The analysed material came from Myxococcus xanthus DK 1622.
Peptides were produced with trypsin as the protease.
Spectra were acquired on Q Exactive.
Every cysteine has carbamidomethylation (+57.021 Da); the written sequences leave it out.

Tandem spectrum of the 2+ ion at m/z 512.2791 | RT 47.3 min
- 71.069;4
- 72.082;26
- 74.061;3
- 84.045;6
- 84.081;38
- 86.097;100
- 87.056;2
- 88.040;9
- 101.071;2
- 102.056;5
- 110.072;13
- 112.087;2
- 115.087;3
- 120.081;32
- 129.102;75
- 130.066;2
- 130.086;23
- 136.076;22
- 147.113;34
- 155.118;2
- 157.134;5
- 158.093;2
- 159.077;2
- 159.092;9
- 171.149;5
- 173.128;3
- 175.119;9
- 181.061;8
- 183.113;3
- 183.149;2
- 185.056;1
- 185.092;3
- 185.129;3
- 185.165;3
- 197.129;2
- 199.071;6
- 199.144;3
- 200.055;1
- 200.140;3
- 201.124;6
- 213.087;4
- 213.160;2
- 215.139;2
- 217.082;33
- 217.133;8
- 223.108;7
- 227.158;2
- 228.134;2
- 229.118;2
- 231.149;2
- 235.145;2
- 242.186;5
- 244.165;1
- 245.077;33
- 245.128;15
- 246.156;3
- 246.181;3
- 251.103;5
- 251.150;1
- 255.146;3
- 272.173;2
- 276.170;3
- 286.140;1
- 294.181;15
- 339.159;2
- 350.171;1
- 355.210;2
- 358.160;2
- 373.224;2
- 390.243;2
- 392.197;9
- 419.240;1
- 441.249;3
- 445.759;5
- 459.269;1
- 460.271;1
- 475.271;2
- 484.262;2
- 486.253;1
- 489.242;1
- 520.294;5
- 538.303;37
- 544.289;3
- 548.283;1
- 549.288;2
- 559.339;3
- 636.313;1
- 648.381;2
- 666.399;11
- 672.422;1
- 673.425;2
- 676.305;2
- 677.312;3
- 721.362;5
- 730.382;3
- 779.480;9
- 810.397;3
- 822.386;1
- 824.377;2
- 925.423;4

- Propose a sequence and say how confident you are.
  DELKPFFK
Posterior probability: 99%
Other candidates: none

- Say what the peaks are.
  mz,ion
84.045,E-18 immonium
84.081,K-17 immonium
86.097,L/I immonium
88.040,a1
102.056,E immonium
120.081,F immonium
129.102,y1-18
130.086,y1-17
147.113,y1
217.082,a2
217.133,int(PF-28)
242.186,int(LK)
245.077,b2
245.128,int(PF)
276.170,y2-18
294.181,y2
358.160,b3
373.224,int(KPF)
390.243,y6^2
392.197,int(PFF)
441.249,y3
445.759,y7-18^2
486.253,b4
520.294,y4-18
538.303,y4
666.399,y5
730.382,b6
779.480,y6